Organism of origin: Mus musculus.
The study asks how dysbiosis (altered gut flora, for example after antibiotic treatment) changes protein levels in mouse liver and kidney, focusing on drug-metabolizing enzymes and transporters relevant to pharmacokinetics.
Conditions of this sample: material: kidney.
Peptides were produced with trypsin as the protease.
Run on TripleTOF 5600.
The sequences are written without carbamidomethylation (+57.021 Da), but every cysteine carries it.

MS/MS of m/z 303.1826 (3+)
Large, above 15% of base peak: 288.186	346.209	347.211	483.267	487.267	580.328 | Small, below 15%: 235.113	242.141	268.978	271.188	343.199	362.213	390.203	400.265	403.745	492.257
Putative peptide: TLLPHAQK (prob. 0.99)
Modified residues: none | Formula: C41H70N12O11 | Theoretical neutral mass: 906.5287 Da | Error: -3.0 ppm | Share of listed intensity explained: 61% | Bonds covered: 5 of 7 | Protein's organism: Mus musculus | Order taken from the database: A6-K8
Peak assignments:
y4²⁺	242.141
y3	346.209
y6²⁺	347.211
y7²⁺	403.745
y4	483.267
y5	580.328